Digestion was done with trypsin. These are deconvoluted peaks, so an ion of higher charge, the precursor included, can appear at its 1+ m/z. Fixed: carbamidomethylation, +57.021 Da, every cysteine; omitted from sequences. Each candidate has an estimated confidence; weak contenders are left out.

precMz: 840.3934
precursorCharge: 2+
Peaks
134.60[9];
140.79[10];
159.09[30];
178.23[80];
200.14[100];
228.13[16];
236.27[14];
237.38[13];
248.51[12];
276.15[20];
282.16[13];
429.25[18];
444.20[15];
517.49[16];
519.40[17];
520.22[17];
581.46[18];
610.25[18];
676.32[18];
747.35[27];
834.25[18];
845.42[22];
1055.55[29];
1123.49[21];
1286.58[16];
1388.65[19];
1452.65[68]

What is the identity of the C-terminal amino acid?
Lysine (K)

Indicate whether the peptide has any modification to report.
Yes, it bears oxidation on M6 and deamidation on N13.

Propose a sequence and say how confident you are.
  NITDLM[Oxidation]TQAGVEN[Deamidated]EK | 98%

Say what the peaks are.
[(200.14, "a2"), (228.13, "b2"), (276.15, "y2"), (444.20, "b4"), (520.22, "y4"), (676.32, "y6"), (747.35, "y7"), (1123.49, "y10"), (1388.65, "y13-CH4SO"), (1452.65, "y13")]

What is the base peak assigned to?
The peak at m/z 200.14 is assigned to a2, which represents the first 2 residues (NI), charge 1+, minus CO.

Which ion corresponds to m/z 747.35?
The signal at m/z 747.35 corresponds to y7, namely the last 7 residues (AGVENEK), charge 1+.

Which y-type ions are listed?
y2, y4, y6, y7, y10 and y13.